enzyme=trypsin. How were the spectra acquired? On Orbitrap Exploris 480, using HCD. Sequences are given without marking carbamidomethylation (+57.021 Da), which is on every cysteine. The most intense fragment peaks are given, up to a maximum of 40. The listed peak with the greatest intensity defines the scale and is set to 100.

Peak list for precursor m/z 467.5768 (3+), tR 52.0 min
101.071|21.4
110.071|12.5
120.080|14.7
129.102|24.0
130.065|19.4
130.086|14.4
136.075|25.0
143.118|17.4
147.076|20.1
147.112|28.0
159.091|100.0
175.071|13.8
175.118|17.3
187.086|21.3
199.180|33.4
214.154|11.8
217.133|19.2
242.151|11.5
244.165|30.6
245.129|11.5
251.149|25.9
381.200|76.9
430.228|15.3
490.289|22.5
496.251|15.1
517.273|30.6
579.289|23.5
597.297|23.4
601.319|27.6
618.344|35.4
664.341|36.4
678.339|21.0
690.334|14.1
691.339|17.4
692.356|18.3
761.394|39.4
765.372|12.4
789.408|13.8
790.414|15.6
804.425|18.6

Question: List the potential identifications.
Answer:
1. LHSSATWQETLK	0.99

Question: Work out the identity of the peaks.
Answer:
| m/z | ion |
|---|---|
| 159.091 | Imm-W |
| 618.344 | y_5+ |
| 147.112 | y_1+ |
| 601.319 | y_5-NH3+ |
| 251.149 | b_2+ |
| 129.102 | y_1-H2O+ |
| 579.289 | b_6-H2O+ |
| 597.297 | b_6+ |
| 490.289 | y_4+ |
| 101.071 | Imm-Q |
| 804.425 | y_6+ |
| 496.251 | b_5+ |
| 130.086 | y_1-NH3+ |
| 110.071 | Imm-H |
| 765.372 | b_7-H2O+ |

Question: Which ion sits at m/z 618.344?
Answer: The peak at m/z 618.344 is assigned to y_5+, which represents the last 5 residues (QETLK), charge 1+.

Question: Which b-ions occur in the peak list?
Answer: b2, b5 and b6.

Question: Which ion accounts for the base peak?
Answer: mz=159.091; ion=Imm-W; description=the immonium ion of tryptophan